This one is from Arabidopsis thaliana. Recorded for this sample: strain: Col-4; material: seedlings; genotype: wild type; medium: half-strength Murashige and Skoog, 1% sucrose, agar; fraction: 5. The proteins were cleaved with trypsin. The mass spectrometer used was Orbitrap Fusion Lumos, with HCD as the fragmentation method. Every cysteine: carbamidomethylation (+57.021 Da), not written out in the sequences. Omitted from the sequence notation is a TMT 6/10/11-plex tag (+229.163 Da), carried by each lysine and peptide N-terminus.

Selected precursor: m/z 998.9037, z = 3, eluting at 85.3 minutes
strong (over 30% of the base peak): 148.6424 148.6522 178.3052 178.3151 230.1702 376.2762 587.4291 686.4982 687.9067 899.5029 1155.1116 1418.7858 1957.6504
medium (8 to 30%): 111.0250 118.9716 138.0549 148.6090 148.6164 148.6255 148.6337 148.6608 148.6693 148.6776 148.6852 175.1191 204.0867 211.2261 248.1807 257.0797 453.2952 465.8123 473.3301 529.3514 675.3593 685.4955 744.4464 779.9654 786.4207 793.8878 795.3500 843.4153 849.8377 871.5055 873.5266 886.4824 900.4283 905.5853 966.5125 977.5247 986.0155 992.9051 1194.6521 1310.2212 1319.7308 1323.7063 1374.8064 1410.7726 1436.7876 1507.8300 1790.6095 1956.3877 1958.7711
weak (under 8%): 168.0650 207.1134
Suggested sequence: KVPFISEDIALECEGKDK
Est. probability: 0.99
Alternatives: none
Modified residues: only the fixed ones; Formula: C123[13C]16H228N26[15N]4O39S; Mass error: -0.9 ppm; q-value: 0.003; Measured neutral mass: 2993.689 Da
Fragment matches:
whole tag 230.1702
y1 376.2762
y4²⁺ 453.2952
b4²⁺ 465.8123
b1 587.4291
b2 686.4982
b8²⁺ 687.9067
b9²⁺ 744.4464
b10²⁺ 779.9654
y4 905.5853
prec-H2O³⁺ 992.9051
y16²⁺ 1155.1116
y6 1194.6521
b17²⁺ 1310.2212
y7 1323.7063
b8 1374.8064
y8-H2O 1418.7858
y8 1436.7876
y9 1507.8300